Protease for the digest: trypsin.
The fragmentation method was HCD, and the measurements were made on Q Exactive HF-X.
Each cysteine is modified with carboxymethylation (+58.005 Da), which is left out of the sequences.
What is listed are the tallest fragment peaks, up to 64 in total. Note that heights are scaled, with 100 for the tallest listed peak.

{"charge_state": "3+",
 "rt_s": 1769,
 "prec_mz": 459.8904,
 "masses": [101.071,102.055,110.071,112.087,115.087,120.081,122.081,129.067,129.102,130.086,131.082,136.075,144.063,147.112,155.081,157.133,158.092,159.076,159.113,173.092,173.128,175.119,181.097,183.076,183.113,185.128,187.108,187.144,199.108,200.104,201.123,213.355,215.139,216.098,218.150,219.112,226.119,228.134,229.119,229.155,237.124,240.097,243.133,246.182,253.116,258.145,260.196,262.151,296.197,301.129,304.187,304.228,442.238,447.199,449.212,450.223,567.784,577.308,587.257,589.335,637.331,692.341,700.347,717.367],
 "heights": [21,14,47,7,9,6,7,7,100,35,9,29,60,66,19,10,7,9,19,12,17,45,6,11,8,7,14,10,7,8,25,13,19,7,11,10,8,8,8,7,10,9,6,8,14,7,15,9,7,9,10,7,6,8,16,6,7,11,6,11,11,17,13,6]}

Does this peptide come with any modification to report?
The answer is no.

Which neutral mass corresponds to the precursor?
Result 1376.649 Da; calc: (m/z − 1.00728) × 3.

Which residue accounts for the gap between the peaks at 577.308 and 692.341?
The residue matching the gap of 115.033 is aspartate (D), residue mass 115.027.

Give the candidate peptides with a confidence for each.
HYQGTVDKLCR - 0.98

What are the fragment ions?
- 175.119: y1
- 449.212: y3
- 577.308: y4
- 692.341: y5
- 301.129: b2
- 587.257: b5
- 158.092: y1-NH3
- 101.071: immonium Q
- 110.071: immonium H
- 112.087: immonium R-NH3
- 136.075: immonium Y